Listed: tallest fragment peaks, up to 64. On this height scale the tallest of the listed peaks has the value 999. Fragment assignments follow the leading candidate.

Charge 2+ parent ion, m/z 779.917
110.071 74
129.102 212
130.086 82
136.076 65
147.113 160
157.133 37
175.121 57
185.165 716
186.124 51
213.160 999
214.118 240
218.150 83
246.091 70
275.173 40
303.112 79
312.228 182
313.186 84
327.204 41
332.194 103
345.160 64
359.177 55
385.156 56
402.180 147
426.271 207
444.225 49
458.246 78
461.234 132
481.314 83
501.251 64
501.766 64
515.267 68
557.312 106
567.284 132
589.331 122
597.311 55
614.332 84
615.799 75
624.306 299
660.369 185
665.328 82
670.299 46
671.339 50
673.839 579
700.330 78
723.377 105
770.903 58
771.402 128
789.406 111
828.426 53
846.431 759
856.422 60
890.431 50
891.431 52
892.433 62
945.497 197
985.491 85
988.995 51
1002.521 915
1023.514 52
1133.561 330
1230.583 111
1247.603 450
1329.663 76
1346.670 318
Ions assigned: y1-H2O at 129.102, y1-NH3 at 130.086, y1 at 147.113, a2 at 185.165, VN-CO internal at 186.124, b2 at 213.160, VN internal at 214.118, y2 at 218.150, NM internal at 246.091, NMG internal at 303.112, b3 at 312.228, VVN internal at 313.186, y3 at 332.194, VNM internal at 345.160, VNMG internal at 402.180, b4 at 426.271, VVNM internal at 444.225, y4 at 461.234, y10²⁺ at 501.766, b5 at 557.312, y11²⁺ at 567.284, y5 at 589.331, b6-NH3 at 597.311, b6 at 614.332, y12²⁺ at 624.306, y6 at 660.369, y13-NH3²⁺ at 665.328, b13²⁺ at 671.339, y13²⁺ at 673.839, y14²⁺ at 723.377, prec-H2O²⁺ at 770.903, prec-NH3²⁺ at 771.402, y7 at 789.406, y8-H2O at 828.426, y8 at 846.431, y9 at 945.497, y10-NH3 at 985.491, y10 at 1002.521, y11 at 1133.561, y12-NH3 at 1230.583, y12 at 1247.603, y13 at 1346.670
Match: IVVNMGVGEAKENAK 0.99
Modifications: none; Calculated monoisotopic mass: 1557.8185 Da; Share of listed intensity explained: 87%; Residues whose order the peaks leave open: none

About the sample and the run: The protease here was trypsin.